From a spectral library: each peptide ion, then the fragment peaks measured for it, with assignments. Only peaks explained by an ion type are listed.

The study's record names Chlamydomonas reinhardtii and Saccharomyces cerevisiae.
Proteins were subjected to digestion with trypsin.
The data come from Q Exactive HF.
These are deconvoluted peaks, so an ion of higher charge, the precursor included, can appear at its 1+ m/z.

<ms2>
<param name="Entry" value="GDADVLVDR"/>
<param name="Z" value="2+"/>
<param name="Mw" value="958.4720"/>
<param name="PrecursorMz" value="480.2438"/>
<mass>72.081 86.097 145.061 173.056 175.119 216.098 244.093 359.118 389.215 502.298 601.367 716.395 787.428</mass>
<height>72 100 12 24 73 14 16 13 30 63 34 21 11</height>
<ann>"V immonium" "L/I immonium" "a2+" "b2+" "y1+" "a3+" "b3+" "b4+" "y3+" "y4+" "y5+" "y6+" "y7+"</ann>
</ms2>
Estimated probability: 99%

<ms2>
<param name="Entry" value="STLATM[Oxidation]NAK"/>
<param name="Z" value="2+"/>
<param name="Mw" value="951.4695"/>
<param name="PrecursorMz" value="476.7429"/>
<mass>84.081 86.097 87.056 129.102 130.087 147.113 161.092 171.077 189.087 218.149 284.160 580.275 587.316 651.313 700.396 764.395</mass>
<height>43 66 8 100 16 23 19 10 25 6 20 20 15 30 9 8</height>
<ann>"K-NH3 immonium" "L/I immonium" "N immonium" "y1-H2O+" "y1-NH3+" "y1+" "a2+" "b2-H2O+" "b2+" "y2+" "b3-H2O+" "y5+" "y6-CH4SO+" "y6+" "y7-CH4SO+" "y7+"</ann>
</ms2>
Estimated probability: 99%